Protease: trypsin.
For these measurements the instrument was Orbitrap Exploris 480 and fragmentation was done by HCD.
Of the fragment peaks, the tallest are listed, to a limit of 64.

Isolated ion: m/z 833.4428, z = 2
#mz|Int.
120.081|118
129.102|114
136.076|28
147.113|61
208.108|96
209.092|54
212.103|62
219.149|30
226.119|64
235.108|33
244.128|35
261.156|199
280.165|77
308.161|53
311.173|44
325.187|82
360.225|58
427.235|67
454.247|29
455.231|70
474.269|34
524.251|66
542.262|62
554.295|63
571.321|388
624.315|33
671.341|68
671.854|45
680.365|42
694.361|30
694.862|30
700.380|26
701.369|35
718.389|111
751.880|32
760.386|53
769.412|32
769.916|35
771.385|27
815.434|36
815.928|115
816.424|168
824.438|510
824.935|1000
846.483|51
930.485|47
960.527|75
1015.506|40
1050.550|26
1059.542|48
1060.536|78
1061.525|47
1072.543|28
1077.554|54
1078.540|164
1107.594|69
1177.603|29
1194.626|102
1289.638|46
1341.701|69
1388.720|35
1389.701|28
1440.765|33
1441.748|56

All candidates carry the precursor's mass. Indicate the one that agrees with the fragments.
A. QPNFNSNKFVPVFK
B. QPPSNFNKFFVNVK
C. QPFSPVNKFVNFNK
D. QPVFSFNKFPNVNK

Answer D: QPVFSFNKFPNVNK. How many b and y ions does each candidate match? 5 for A, 8 for B, 6 for C and 17 for D.

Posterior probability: 0.99
Identified fragments: precursor-NH3++ at 824.935, precursor-H2O++ at 824.438, y5+ at 571.321, y2+ at 261.156, b9-NH3+ at 1078.540, immonium F at 120.081, y1-H2O+ at 129.102, y6+ at 718.389, y10+ at 1194.626, b2-H2O+ at 208.108, b3+ at 325.187, y8+ at 960.527, b4-NH3+ at 455.231, y11+ at 1341.701, y9+ at 1107.594, b2+ at 226.119, y9++ at 554.295, int. PN at 212.103, b5-NH3+ at 542.262, y1+ at 147.113, y3+ at 360.225, b9-H2O+ at 1077.554, b2-NH3+ at 209.092, b3-NH3+ at 308.161, b13++ at 760.386, y7+ at 846.483, b8-H2O+ at 930.485, b11-NH3+ at 1289.638, int. PNV at 311.173, y2-NH3+ at 244.128, y13++ M+1 at 769.916, y6-NH3+ at 701.369, y4+ at 474.269, y12+ at 1440.765, int. FS at 235.108, y13++ at 769.412, b13-NH3++ at 751.880, b12-H2O++ M+1 at 694.862, b12-H2O++ at 694.361, y10-NH3+ at 1177.603, b4-H2O+ at 454.247